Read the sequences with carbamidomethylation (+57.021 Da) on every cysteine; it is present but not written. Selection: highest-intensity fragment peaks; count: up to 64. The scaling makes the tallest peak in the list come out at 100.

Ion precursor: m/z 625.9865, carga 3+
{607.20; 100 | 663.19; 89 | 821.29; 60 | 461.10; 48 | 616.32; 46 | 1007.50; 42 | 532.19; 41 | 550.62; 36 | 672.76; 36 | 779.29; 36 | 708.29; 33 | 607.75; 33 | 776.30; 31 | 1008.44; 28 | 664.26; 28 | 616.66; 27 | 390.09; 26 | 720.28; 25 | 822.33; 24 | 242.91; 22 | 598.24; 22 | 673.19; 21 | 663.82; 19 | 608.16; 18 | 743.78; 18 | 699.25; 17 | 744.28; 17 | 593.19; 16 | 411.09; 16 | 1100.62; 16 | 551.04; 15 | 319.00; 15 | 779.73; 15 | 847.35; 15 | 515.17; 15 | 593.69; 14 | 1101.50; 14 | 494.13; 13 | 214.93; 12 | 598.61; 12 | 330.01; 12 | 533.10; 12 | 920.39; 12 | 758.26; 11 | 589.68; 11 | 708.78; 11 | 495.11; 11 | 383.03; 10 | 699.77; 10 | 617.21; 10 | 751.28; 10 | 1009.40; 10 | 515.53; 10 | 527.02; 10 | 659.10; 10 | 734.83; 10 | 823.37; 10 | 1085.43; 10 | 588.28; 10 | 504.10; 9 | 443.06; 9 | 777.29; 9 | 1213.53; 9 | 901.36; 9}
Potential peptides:
1. KATSVGEINEAIMAAAN[+0.9840]GK: fairly confident, 85%
Formula: C78H134N22O29S | Calculated mass: 1874.9408 Da | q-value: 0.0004 | Observed mass: 1874.938 Da | Stretches of unproven order: K1-E10, N17-K19
Fragment assignments: y3 at 319.00 | y4 at 390.09 | y5 at 461.10 | y6 at 532.19 | y7 at 663.19 | y8 at 776.30 | y9 at 847.35 | b11(2+) at 550.62 | b12 at 1213.53 | b12(2+) at 607.20 | b13(2+) at 672.76 | b14(2+) at 708.29 | b15(2+) at 743.78 | b16(2+) at 779.29 | b12-H2O(2+) at 598.24 | b13-H2O(2+) at 663.82 | b14-H2O(2+) at 699.25 | b15-H2O(2+) at 734.83 | b10(2+) or y6-NH3 at 515.17 | y6 13C at 533.10 | y8 13C at 777.29

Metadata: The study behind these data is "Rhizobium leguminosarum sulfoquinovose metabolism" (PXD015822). Taxonomy: Rhizobium cf. leguminosarum. The study examines how Rhizobium leguminosarum metabolises sulfoquinovose by comparing whole-cell proteomes of cultures grown with and without sulfoquinovose. Five biological replicates per growth condition were analysed by label-free quantification. Sample details: material: whole cell lysate; treatment: sulfoquinovose. The sample was digested using trypsin. Which instrument and fragmentation? LTQ Orbitrap Elite and CID. MS2 resolution: low (0.5 m/z tolerance).